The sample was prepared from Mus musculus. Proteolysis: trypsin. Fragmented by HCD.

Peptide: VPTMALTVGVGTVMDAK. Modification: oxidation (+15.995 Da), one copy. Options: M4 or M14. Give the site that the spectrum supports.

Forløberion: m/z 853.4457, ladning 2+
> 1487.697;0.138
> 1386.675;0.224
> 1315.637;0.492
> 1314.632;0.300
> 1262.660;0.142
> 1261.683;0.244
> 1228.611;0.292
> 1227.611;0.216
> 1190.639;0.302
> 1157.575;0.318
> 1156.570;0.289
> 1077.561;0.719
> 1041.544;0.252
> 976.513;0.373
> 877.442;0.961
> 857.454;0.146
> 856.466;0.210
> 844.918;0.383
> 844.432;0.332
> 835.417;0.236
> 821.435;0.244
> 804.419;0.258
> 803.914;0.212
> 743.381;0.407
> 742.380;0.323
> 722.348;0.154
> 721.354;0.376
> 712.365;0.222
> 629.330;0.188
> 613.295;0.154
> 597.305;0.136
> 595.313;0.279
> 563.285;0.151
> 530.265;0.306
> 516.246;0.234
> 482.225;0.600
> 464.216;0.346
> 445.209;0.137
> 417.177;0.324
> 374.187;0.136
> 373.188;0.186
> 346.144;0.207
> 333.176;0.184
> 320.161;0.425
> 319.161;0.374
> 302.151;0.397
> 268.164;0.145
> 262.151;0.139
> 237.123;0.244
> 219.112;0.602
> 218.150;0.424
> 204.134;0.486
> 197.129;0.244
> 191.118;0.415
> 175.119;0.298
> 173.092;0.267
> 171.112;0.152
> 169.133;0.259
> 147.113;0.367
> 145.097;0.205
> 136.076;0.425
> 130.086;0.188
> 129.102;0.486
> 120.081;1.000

The peptide is VPTM[Oxidation]ALTVGVGTVMDAK, with the modification on M4. A fit to y7+ at 721.354, y9+ at 877.442 and y11+ at 1077.561 is obtained with M4 and not with M14.

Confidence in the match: firm
What each peak is: y1+ = 147.11; y2+ = 218.15; y3+ = 333.18; y4+ = 464.22; y5+ = 563.29; y7+ = 721.35; y9+ = 877.44; y10+ = 976.51; y11+ = 1077.56; y12+ = 1190.64; y13+ = 1261.68; y16++ = 803.91; b2+ = 197.13; b4+ = 445.21; b5+ = 516.25; b6+ = 629.33; y1-H2O+ = 129.10; y1-NH3+ = 130.09; b7-H2O+ = 712.37; a2+ = 169.13; precursor-H2O++ = 844.43; int(PTM[Oxidation]) = 346.14; int(PTM[Oxidation]A) = 417.18; int(PTM[Oxidation]AL) = 530.27; y16++ isotope = 804.42
Likely co-fragmented peptide: FATASADGQIFIYDGK/2 at m/z 852.42, with y2+ = 204.13; b2+ = 219.11; y3+ = 319.16; b3+ = 320.16; y4+ = 482.23; y6+ = 742.38